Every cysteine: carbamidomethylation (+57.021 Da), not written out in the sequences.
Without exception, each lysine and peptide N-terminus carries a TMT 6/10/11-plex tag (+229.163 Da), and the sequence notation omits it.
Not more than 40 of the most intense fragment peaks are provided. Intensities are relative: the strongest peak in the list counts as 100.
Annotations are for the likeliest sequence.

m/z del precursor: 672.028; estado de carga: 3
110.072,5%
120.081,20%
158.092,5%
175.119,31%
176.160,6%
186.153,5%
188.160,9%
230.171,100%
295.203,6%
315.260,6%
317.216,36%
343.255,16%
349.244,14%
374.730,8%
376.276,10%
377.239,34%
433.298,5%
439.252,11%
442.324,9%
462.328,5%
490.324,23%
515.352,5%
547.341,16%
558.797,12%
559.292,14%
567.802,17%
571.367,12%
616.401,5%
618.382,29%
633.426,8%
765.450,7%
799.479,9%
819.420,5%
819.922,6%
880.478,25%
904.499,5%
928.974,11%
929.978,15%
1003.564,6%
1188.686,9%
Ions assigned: 120.08: F immonium, 158.09: y1-NH3, 175.12: y1, 230.17: tag ion, 317.22: y3²⁺, 349.24: a1, 374.73: y4²⁺, 377.24: b1, 439.25: y5²⁺, 462.33: a2, 490.32: b2, 515.35: y2-NH3, 558.80: y7-H2O²⁺, 559.29: y7-NH3²⁺, 567.80: y7²⁺, 616.40: y3-NH3, 618.38: b3, 633.43: y3, 765.45: b4, 819.42: y11²⁺, 819.92: y11²⁺+i, 880.48: b5
Shortlist:
1. FIQFDQEEDTKR, firm, 99%
Modified residues: only the fixed ones
Molecular formula: C84[13C]8H142N20[15N]2O28
Calculated monoisotopic mass: 2013.0573 Da
Share of listed intensity explained: 73%
Backbone bonds with an ion: 9 of 11
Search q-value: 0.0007
Order taken from the database: Q6-E7, T10-K11

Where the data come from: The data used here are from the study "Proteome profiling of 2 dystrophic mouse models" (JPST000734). Material from Mus musculus was analysed. Experimental condition: strain: C57BL/6 background; material: tibialis anterior muscle; health: mixed: healthy and Duchenne muscular dystrophy models; multiplexed genotypes: wild type, mdx, mdx52 (3 mice each); fraction: IEF fraction 42. Proteolytic enzyme: trypsin. Instrument: Q Exactive; fragmentation: HCD.